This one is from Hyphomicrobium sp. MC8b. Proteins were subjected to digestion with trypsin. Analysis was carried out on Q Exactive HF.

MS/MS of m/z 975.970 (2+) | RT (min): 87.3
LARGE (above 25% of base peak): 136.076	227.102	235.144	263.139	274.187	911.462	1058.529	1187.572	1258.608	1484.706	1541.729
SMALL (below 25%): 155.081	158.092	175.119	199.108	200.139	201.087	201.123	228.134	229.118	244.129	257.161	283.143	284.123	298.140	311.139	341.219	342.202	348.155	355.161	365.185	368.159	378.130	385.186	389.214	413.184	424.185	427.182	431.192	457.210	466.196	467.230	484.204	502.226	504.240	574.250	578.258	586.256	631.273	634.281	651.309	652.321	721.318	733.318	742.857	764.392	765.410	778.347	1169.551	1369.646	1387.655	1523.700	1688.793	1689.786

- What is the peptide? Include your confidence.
  VYFGPEAEFFIFDDVR (99%)

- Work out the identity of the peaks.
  {"y1+ +R": 175.119, "y2+ +V": 274.187, "y3+ +D": 389.214, "y4+ +D": 504.240, "y5+ +F": 651.309, "y6+ +I": 764.392, "y7+ +F": 911.462, "y8+ +F": 1058.529, "y9+ +E": 1187.572, "y10+ +A": 1258.608, "y11+ +E": 1387.655, "y12+ +P": 1484.706, "y12++": 742.857, "y13+ +G": 1541.729, "y14+ +F": 1688.793, "b2+ +VY": 263.139, "b4+ +FG": 467.230, "y1-NH3+": 158.092, "y2-NH3+": 257.161, "y5-NH3+": 634.281, "y11-H2O+": 1369.646, "a2+": 235.144, "int. GP": 155.081, "int. PE-CO": 199.108, "int. EA": 201.087, "int. PE": 227.102, "int. YF-CO": 283.143, "int. GPE": 284.123, "int. PEA": 298.140, "int. YF": 311.139, "int. AEF": 348.155, "int. GPEA": 355.161, "int. YFG": 368.159, "int. FDD": 378.130, "int. EFF": 424.185, "int. PEAE": 427.182, "int. FGPE": 431.192, "int. PEAEF": 574.250, "int. PEAEFF": 721.318, "imm Y": 136.076, "y14+ iso1": 1689.786}